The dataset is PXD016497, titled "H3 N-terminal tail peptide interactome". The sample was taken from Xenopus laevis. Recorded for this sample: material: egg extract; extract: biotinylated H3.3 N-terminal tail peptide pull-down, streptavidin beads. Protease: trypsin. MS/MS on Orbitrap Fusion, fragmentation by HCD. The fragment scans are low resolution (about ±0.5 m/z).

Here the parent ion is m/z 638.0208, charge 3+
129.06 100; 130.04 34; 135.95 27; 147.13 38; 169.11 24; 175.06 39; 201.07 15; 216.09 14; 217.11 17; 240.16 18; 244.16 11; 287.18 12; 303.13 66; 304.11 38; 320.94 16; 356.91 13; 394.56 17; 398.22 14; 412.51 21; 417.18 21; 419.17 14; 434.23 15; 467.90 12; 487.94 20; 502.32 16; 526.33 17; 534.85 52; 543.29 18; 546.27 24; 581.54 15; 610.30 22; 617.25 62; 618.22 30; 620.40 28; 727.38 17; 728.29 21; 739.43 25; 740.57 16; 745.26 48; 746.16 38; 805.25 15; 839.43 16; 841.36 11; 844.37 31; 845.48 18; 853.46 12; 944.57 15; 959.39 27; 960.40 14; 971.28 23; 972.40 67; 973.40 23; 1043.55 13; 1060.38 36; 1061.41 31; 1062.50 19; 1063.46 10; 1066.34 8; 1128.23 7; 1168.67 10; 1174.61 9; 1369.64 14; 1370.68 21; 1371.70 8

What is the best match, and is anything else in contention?
KTGQKPVLTDVQAELER, confident, 99%

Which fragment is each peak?
175.06 = y1 | 287.18 = b3 | 304.11 = y2 | 356.91 = b10^3 | 398.22 = b4-NH3 | 417.18 = y3 | 534.85 = b10^2 | 543.29 = b5 | 546.27 = y4 | 617.25 = y5 | 618.22 = y5 isotope | 727.38 = y6-H2O | 728.29 = y6-NH3 | 739.43 = b7 or b14-H2O^2 | 745.26 = y6 | 844.37 = y7 | 845.48 = y7 isotope | 959.39 = y8 | 960.40 = y8 isotope | 1060.38 = y9 | 1061.41 = y9 isotope | 1369.64 = y12